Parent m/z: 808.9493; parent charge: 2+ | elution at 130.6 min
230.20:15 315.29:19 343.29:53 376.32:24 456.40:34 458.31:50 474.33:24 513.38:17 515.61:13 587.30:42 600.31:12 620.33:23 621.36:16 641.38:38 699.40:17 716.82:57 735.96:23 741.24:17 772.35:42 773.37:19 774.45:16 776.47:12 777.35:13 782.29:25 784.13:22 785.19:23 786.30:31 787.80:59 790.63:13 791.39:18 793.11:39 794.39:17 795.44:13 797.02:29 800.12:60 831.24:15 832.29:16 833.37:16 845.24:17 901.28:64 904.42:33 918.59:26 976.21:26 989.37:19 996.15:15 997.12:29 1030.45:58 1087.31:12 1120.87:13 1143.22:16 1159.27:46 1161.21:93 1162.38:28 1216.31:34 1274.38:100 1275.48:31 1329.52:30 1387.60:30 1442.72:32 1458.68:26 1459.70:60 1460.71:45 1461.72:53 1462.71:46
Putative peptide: (+229.16)-LLGQMEEEGILR
Assignment confidence: 0.99
Alternatives: -
Formula: C67[13C]4H122N17[15N]O22S | Theoretical neutral mass: 1615.8806 Da | Precursor error: +2.1 ppm | Explained intensity: 47% | Backbone bonds with an ion: 11 of 11 | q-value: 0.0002 | Organism: Homo sapiens | Neutral mass: 1615.884 Da | Order not shown by the fragments: none
Marked peaks: y4 at 458.31, y5 at 587.30, y7 at 845.24, y8 at 976.21, y10 at 1161.21, y11 at 1274.38, b1 at 343.29, b2 at 456.40, b3 at 513.38, b4 at 641.38, b5 at 772.35, b6 at 901.28, b7 at 1030.45, b8 at 1159.27, b9 at 1216.31, b10 at 1329.52, b11 at 1442.72, a1 at 315.29, precursor-H2O++ at 800.12, b5 13C at 773.37, y10 13C at 1162.38, y11 13C at 1275.48

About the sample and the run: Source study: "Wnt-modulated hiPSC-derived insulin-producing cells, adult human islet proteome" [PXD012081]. The sample was sourced from Homo sapiens. Conditions of this sample: run type: fraction series; material: hiPSC-derived pancreatic endocrine cells and adult pancreatic islets (mixed in TMT pool); extract: basic pH reversed-phase peptide fraction. The protease used was trypsin. Mass spectrometer Orbitrap Fusion, fragmentation CID. Fragments were measured at unit resolution, so match them within 0.5 m/z.